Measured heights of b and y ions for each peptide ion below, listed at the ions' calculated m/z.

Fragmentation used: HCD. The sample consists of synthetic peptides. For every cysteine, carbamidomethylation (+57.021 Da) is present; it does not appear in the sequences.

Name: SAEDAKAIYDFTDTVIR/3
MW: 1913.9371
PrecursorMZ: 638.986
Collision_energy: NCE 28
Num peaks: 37
159.076 503 b2
175.119 114 y1
288.119 76 b3
288.203 133 y2
302.177 7 y5++
352.701 51 y6++
387.271 133 y3
393.703 5 b8++
403.146 60 b4
426.235 62 y7++
474.183 85 b5
475.235 25 b9++
488.319 463 y4
532.748 107 b10++
565.280 19 y9++
602.278 68 b6
603.346 905 y5
606.283 17 b11++
656.806 63 b12++
673.315 231 b7
704.394 999 y6
721.388 83 y12++
756.906 112 y13++
764.844 10 b14++
786.399 441 b8
814.420 168 y14++
851.462 418 y7
870.920 41 b16++
878.941 403 y15++
914.460 41 y16++
949.463 121 b9
966.489 382 y8
1064.490 431 b10
1129.552 227 y9
1211.558 66 b11
1242.636 72 y10
1313.674 84 y11

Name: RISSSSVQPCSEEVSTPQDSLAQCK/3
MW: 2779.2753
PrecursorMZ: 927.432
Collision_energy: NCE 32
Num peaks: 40
147.113 22 y1
270.192 9 b2
307.143 104 y2
357.224 7 b3
359.198 10 b7++
423.227 8 b8++
435.202 56 y3
444.257 10 b4
471.754 9 b9++
506.239 136 y4
523.750 170 y9++
531.289 21 b5
574.274 34 y10++
595.285 8 b11++
618.321 67 b6
619.323 60 y5
659.806 14 b12++
706.355 101 y6
717.389 196 b7
724.328 34 b13++
773.862 8 b14++
821.382 79 y7
845.448 999 b8
942.500 10 b9
949.441 27 y8
968.425 33 y17++
1046.494 501 y9
1102.531 53 b10
1147.541 95 y10
1189.563 18 b11
1234.573 209 y11
1318.606 36 b12
1333.642 49 y12
1447.648 85 b13
1462.684 22 y13
1546.717 21 b14
1591.727 10 y14
1633.749 15 b15
1678.759 9 y15
1734.796 21 b16

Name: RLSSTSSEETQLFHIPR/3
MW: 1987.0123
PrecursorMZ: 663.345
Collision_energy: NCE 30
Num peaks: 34
175.119 190 y1
261.661 284 y4++
272.172 859 y2
335.195 184 y5++
385.256 412 y3
391.737 134 y6++
455.767 87 y7++
489.230 122 b9++
506.290 233 y8++
522.315 753 y4
539.754 268 b10++
545.304 175 b5
570.812 45 y9++
603.784 169 b11++
632.336 172 b6
635.333 45 y10++
660.326 211 b12++
669.383 999 y5
719.368 205 b7
733.860 43 b13++
782.467 551 y6
802.389 488 b14++
848.411 503 b8
858.931 330 b15++
859.921 38 y15++
907.458 38 b16++
910.526 251 y7
977.453 509 b9
1011.573 201 y8
1078.501 253 b10
1140.616 115 y9
1206.560 328 b11
1319.644 159 b12
1466.712 138 b13

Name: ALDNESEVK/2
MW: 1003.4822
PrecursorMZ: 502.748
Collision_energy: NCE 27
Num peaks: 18
147.113 55 y1
185.128 287 b2
246.181 62 y2
300.155 56 b3
353.174 4 y6++
375.224 15 y3
410.688 10 y7++
414.198 8 b4
462.256 88 y4
467.230 106 y8++
543.241 14 b5
591.298 53 y5
630.273 2 b6
705.341 180 y6
759.316 8 b7
820.368 999 y7
858.384 4 b8
933.452 37 y8

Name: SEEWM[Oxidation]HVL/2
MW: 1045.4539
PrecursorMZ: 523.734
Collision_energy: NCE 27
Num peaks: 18
132.102 109 y1
217.082 999 b2
231.170 47 y2
346.124 219 b3
351.176 51 y5++
368.229 319 y3
408.653 42 b6++
415.697 29 y6++
458.187 44 b7++
480.218 18 y7++
515.265 270 y4
532.204 36 b4
679.239 23 b5
701.344 413 y5
816.298 62 b6
830.387 651 y6
915.367 50 b7
959.429 19 y7

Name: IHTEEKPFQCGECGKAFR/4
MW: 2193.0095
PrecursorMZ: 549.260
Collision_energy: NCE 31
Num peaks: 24
175.119 174 y1
251.150 867 b2
352.198 115 b3
369.689 203 y6++
369.693 203 b6++
393.224 207 y3
462.721 84 y8++
481.241 111 b4
486.220 178 y12+++
486.222 178 b12+++
491.753 76 b8++
542.737 271 y9++
571.933 138 y14+++
578.341 104 y5
606.766 113 y10++
648.629 999 y16+++
680.300 119 y11++
694.316 124 y17+++
728.827 863 y12++
728.830 863 b12++
738.372 202 y6
738.378 202 b6
792.874 126 y13++
857.395 119 y14++

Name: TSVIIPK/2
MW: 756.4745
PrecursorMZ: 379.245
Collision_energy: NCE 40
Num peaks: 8
147.113 243 y1
189.087 109 b2
244.166 999 y2
288.155 30 b3
357.250 87 y3
470.334 33 y4
569.402 9 y5
656.434 11 y6

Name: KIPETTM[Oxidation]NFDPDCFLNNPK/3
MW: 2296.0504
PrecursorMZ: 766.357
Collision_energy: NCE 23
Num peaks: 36
147.113 18 y1
242.186 266 b2
244.166 85 y2
358.208 48 y3
409.210 14 b7++
446.721 22 y7++
466.231 45 b8++
468.282 52 b4
472.251 96 y4
539.766 91 b9++
552.761 999 y9++
569.329 42 b5
585.336 121 y5
597.279 194 b10++
610.274 157 y10++
670.377 69 b6
703.319 40 b12++
732.404 130 y6
783.334 35 b13++
817.412 57 b7
856.868 48 b14++
864.871 23 y14++
892.435 125 y7
913.410 18 b15++
915.395 21 y15++
931.455 120 b8
970.432 14 b16++
1007.461 84 y8
1027.453 36 b17++
1028.443 249 y17++
1078.524 84 b9
1104.514 621 y9
1193.551 365 b10
1219.541 198 y10
1366.610 20 y11
1405.630 31 b12

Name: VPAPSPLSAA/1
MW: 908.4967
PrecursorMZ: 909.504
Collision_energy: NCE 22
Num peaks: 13
197.128 17 b2
268.166 15 b3
365.218 24 b4
452.250 242 b5
458.261 293 y5
545.293 11 y6
549.303 9 b6
642.346 999 y7
662.387 290 b7
713.383 242 y8
749.419 161 b8
810.436 246 y9
820.456 493 b9

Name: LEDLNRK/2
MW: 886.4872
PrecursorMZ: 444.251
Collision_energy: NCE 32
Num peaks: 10
147.113 112 y1
243.134 197 b2
265.674 30 y4++
323.188 133 y5++
358.161 96 b3
387.709 170 y6++
417.257 128 y3
530.341 280 y4
645.368 999 y5
774.410 674 y6